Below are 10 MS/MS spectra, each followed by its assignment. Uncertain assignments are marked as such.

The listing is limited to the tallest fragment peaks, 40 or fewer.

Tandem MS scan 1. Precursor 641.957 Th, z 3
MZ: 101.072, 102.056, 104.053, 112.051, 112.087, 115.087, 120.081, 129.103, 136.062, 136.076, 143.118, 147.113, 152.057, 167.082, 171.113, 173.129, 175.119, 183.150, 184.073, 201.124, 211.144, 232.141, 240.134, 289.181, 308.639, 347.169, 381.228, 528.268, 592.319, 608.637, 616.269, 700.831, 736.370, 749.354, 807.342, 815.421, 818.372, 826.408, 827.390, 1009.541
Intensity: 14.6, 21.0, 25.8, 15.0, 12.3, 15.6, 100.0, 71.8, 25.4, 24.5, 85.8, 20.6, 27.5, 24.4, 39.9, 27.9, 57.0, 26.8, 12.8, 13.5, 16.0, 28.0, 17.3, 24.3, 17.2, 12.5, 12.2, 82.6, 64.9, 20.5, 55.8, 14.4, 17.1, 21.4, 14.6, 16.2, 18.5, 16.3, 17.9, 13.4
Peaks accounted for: 175.119: y1 +R, 232.141: y2 +G, 347.169: y3 +D, 616.269: y6 +PGD, 308.639: y6 2+, 826.408: y8 +PI, 807.342: b7, 102.056: E immonium, 112.087: R-NH3 immonium, 120.081: F immonium
Match: RTT[+79.9663]PAEAFGSPIPGDDGR
Match confidence: leaning
Next best: RT[+79.9663]TPAEAFGSPIPGDDGR (doubtful)
These differ only in where the modification sits.
Species: Neurospora crassa

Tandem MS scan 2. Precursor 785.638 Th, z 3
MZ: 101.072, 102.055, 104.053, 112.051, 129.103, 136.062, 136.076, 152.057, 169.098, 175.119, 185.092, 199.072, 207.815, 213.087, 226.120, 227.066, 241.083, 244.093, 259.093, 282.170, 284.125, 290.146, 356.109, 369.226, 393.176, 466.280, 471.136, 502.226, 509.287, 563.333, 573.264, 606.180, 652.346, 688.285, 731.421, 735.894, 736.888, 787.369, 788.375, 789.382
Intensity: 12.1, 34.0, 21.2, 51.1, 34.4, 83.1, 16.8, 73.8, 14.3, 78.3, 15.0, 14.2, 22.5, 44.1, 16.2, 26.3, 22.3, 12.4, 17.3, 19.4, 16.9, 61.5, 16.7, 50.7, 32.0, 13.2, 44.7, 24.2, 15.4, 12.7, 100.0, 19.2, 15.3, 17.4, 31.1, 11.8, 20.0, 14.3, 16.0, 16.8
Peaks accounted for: 175.119: y1 +R, 290.146: y2 +D, 502.226: y4 +PD, 573.264: y5 +A, 688.285: y6 +D, 393.176: y7 2+ +P, 213.087: b2-H2O, 606.180: b5-H2O, 102.055: a1, 284.125: int. PDA, 104.053: M immonium
Match: ETT[+79.9663]PDVGSANEEEMPDAPDDR
Match confidence: tentative
Next best: ET[+79.9663]TPDVGSANEEEMPDAPDDR (doubtful)
These differ only in where the modification sits.
Species: Neurospora crassa

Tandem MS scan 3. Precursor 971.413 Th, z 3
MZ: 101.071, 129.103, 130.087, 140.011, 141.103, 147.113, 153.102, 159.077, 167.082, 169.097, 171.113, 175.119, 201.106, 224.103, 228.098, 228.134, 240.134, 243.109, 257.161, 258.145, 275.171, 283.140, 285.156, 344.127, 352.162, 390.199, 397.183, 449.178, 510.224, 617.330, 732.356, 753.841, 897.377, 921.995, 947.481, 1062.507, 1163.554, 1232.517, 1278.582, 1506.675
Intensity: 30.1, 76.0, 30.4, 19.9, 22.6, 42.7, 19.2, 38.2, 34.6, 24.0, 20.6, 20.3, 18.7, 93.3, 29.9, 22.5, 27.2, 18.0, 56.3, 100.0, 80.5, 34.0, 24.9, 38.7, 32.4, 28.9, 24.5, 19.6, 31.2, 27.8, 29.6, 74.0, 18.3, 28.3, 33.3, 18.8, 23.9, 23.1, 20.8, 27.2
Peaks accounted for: 147.113: y1 +K, 275.171: y2 +Q, 390.199: y3 +D, 617.330: y5 +NL, 732.356: y6 +D, 947.481: y8 +SK, 1062.507: y9 +D, 1163.554: y10 +T, 1278.582: y11 +D, 1506.675: y13 +PM, 753.841: y13 2+, 897.377: y16 2+ +GDD, 159.077: b2 +SA, 129.103: y1-H2O, 130.087: y1-NH3, 257.161: y2-H2O, 258.145: y2-NH3, 228.098: b3-H3PO4, 171.113: int. GL, 228.134: int. NL, 243.109: int. QN, 283.140: int. PGQ, 285.156: int. LNG, 344.127: int. DPM, 397.183: int. PGQN, 101.071: Q immonium
Match: SAS[+79.9663]PGQNLNGLGDDPMDTDSKDNLDQK
Match confidence: confident
Modified residues: phosphorylation on S3
Theoretical neutral mass: 2911.2179 Da
Intensity explained: 70%
Backbone bonds with an ion: 12 of 26
Species: Neurospora crassa

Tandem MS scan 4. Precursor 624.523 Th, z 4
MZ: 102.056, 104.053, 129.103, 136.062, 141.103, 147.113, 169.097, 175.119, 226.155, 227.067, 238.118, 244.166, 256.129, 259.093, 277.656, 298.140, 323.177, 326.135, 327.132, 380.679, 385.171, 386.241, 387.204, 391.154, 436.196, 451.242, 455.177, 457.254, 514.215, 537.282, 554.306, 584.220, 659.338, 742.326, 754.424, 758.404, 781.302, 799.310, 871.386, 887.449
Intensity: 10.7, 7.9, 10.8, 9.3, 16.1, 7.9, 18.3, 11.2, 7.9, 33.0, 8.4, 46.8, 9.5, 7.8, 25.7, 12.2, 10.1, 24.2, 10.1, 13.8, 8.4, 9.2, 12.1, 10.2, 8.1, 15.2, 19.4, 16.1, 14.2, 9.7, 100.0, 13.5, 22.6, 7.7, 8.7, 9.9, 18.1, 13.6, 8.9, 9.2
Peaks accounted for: 147.113: y1 +K, 244.166: y2 +P, 386.241: y4 +AA, 659.338: y7 +SAD, 758.404: y8 +V, 887.449: y9 +E, 129.103: y1-H2O, 226.155: y2-H2O, 227.067: b2-H3PO4, 326.135: b3-H3PO4, 455.177: b4-H3PO4, 584.220: b5-H3PO4, 799.310: b7-H3PO4, 238.118: int. PAS-H2O, 256.129: int. PAS, 385.171: int. PASE, 514.215: int. PASEE, 102.056: E immonium
Match: [+42.0106]-S[+79.9663]DVEENTVPASEEVEVSADAAPK
Match confidence: confident
Modified residues: acetylation on the N-terminus and phosphorylation on S1
Theoretical neutral mass: 2494.0636 Da
Intensity explained: 44%
Backbone bonds with an ion: 6 of 22
Species: Neurospora crassa

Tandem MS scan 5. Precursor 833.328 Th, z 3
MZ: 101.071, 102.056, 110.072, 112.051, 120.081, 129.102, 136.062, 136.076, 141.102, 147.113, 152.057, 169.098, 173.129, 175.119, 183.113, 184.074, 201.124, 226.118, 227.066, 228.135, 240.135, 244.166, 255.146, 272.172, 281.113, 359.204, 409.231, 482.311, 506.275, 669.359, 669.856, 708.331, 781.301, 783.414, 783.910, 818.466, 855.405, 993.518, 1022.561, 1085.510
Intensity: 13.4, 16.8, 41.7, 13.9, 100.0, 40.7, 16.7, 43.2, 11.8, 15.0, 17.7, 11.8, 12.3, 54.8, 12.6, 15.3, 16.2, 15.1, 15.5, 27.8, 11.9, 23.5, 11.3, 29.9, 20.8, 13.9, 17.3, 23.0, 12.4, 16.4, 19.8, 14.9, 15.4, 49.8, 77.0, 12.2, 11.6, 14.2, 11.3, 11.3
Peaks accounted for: 175.119: y1 +R, 184.074: b3 2+ +DNH, 359.204: y3-CH4SO, 506.275: y4-CH4SO, 102.056: E immonium, 110.072: H immonium, 120.081: F immonium
Match: DNHAARGSEEDSETFS[+79.9663]DFTM[+15.9949]R
Match confidence: doubtful
Next best: DNHAARGSEEDSET[+79.9663]FSDFTM[+15.9949]R (doubtful); DNHAARGS[+79.9663]EEDSETFSDFTM[+15.9949]R (doubtful); DNHAARGSEEDS[+79.9663]ETFSDFTM[+15.9949]R (doubtful)
These differ only in where the modification sits.

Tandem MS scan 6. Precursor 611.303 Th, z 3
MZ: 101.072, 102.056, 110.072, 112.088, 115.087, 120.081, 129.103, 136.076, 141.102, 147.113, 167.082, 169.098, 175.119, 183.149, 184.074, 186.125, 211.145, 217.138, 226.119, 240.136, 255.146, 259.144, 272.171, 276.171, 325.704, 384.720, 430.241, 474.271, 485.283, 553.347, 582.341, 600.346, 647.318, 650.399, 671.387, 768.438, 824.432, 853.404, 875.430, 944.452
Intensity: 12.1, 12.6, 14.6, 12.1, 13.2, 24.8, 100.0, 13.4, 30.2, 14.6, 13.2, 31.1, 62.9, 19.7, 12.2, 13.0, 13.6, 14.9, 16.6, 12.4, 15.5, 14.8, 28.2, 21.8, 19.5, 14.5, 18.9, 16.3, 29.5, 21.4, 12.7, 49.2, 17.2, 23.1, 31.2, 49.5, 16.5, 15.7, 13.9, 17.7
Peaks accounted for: 175.119: y1 +R, 272.171: y2 +P, 430.241: y4 +AS, 600.346: y6 +GL, 671.387: y7 +A, 768.438: y8 +P, 384.720: y8 2+, 255.146: y2-NH3, 582.341: y6-H2O, 141.102: b3-H2O 2+, 853.404: b9-H3PO4, 226.119: int. PAG, 102.056: E immonium, 112.088: R-NH3 immonium
Match: LGKGPSS[+79.9663]DELPAGLASPR
Match confidence: tentative
Next best: LGKGPS[+79.9663]SDELPAGLASPR (tentative)
These differ only in where the modification sits.
Species: Neurospora crassa

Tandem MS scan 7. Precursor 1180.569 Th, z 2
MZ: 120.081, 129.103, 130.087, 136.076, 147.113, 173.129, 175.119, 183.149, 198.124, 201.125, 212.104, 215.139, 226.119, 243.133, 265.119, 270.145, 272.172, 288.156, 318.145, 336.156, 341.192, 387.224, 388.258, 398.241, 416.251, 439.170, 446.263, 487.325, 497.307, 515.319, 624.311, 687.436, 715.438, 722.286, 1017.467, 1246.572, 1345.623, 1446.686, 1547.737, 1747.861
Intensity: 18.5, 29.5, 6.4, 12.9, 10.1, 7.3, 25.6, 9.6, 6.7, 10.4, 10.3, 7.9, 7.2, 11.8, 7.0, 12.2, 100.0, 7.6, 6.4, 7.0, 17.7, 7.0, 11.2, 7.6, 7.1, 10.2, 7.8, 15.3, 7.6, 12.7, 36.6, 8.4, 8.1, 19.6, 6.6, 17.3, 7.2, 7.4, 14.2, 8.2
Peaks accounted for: 175.119: y1 +R, 272.172: y2 +P, 439.170: y3 +S[+79.9663], 722.286: y6 +PAD, 416.251: b4, 515.319: b5 +V, 715.438: b7 +SI, 341.192: y3-H3PO4, 624.311: y6-H3PO4, 1017.467: y9-H3PO4, 1246.572: y11-H3PO4, 1446.686: y13-H3PO4, 1547.737: y14-H3PO4, 1747.861: y16-H3PO4, 198.124: b2-H2O, 398.241: b4-H2O, 497.307: b5-H2O, 388.258: a4, 487.325: a5, 687.436: a7, 173.129: int. SI-CO, 201.125: int. SI, 215.139: int. IT, 265.119: int. TY, 270.145: int. SSI-H2O, 288.156: int. SSI, 387.224: int. SSIV, 136.076: Y immonium
Match: KSSIVSITTVTQTYEPADS[+79.9663]PR
Match confidence: confident
Modified residues: phosphorylation on S19
Theoretical neutral mass: 2359.1308 Da
Intensity explained: 76%
Backbone bonds with an ion: 7 of 20
Species: Neurospora crassa

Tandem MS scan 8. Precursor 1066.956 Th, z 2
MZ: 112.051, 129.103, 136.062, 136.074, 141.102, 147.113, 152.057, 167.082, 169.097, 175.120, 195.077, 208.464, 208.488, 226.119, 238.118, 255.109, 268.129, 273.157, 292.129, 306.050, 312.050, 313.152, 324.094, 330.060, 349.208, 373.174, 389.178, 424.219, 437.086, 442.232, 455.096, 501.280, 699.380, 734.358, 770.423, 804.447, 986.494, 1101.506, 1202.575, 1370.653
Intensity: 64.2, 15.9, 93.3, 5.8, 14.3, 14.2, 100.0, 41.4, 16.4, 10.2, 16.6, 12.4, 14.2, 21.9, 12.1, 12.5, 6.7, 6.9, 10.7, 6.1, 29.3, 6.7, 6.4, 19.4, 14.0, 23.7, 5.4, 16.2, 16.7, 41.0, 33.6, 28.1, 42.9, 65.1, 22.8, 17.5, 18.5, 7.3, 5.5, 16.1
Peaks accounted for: 175.120: y1 +R, 501.280: y4 +PQT, 699.380: y6 +PT, 770.423: y7 +A, 986.494: y9 +SE, 1101.506: y10 +D, 1202.575: y11 +T, 1370.653: y13 +PA, 734.358: y14 2+ +P, 255.109: b3-H2O, 424.219: int. PTPQ
Match: ANSEPS[+79.9663]PPATDSEAPTPQTR
Match confidence: tentative
Next best: ANS[+79.9663]EPSPPATDSEAPTPQTR (doubtful)
These differ only in where the modification sits.
Species: Neurospora crassa

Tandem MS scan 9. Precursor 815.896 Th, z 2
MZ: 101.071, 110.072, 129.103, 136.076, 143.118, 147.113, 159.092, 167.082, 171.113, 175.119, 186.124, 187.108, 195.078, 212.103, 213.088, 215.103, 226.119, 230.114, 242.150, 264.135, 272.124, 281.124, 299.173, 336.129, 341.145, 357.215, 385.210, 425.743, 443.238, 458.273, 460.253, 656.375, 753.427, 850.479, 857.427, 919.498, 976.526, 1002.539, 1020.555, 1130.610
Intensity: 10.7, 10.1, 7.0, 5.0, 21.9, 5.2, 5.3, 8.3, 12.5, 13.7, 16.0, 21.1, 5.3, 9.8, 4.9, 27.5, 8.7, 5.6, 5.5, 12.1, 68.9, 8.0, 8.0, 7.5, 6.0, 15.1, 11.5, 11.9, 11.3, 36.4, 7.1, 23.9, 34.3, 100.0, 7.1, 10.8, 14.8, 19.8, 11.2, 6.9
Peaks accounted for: 175.119: y1 +R, 458.273: y4 +PSV, 656.375: y6 +PT, 753.427: y7 +P, 850.479: y8 +P, 425.743: y8 2+, 215.103: b2 +DV, 272.124: b3 +G, 385.210: b4 +I, 919.498: y9-H3PO4, 460.253: y9-H3PO4 2+, 1020.555: y10-H3PO4, 187.108: a2, 357.215: a4, 143.118: int. GI-CO, 171.113: int. GI, 212.103: int. QT-H2O, 230.114: int. QT, 242.150: int. IQ, 299.173: int. GIQ, 101.071: Q immonium
Match: DVGIQTS[+79.9663]PPPTPSVR
Match confidence: confident
Modified residues: phosphorylation on S7
Theoretical neutral mass: 1629.7764 Da
Intensity explained: 73%
Backbone bonds with an ion: 8 of 14
Species: Neurospora crassa

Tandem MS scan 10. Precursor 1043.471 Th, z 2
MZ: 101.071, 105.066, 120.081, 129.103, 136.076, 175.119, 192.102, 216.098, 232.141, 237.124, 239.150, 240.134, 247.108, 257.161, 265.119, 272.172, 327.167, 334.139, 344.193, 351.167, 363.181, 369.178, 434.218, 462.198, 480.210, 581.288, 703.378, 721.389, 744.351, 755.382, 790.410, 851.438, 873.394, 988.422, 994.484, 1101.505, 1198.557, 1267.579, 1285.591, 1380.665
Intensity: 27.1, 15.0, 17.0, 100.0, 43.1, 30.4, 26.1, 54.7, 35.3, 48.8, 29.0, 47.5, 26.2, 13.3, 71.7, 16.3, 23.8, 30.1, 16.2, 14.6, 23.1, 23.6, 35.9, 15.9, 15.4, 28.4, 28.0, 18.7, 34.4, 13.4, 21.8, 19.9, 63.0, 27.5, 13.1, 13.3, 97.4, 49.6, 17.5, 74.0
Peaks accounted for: 175.119: y1 +R, 232.141: y2 +G, 363.181: y3 +M, 434.218: y4 +A, 581.288: y5 +F, 744.351: y6 +Y, 873.394: y7 +E, 988.422: y8 +D, 1101.505: y9 +L, 1198.557: y10 +P, 265.119: b2 +YT, 480.210: b4 +SQ, 721.389: b6 +KL, 1267.579: y11-H3PO4, 1380.665: y12-H3PO4, 247.108: b2-H2O, 334.139: b3-H2O, 462.198: b4-H2O, 703.378: b6-H2O, 790.410: b7-H3PO4, 237.124: a2, 994.484: p-H3PO4 2+, 216.098: int. SQ, 257.161: int. QK, 344.193: int. SQK, 101.071: Q immonium, 120.081: F immonium, 136.076: Y immonium
Match: YTSQKLS[+79.9663]PLDEYFAMGR
Match confidence: confident
Modified residues: phosphorylation on S7
Theoretical neutral mass: 2084.9278 Da
Intensity explained: 74%
Backbone bonds with an ion: 13 of 16
Species: Neurospora crassa

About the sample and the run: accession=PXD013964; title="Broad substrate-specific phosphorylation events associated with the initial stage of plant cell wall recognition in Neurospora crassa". Sample origin: Neurospora crassa. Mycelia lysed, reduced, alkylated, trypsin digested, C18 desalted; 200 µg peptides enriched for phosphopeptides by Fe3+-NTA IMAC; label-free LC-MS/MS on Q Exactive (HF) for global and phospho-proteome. Protease used: trypsin.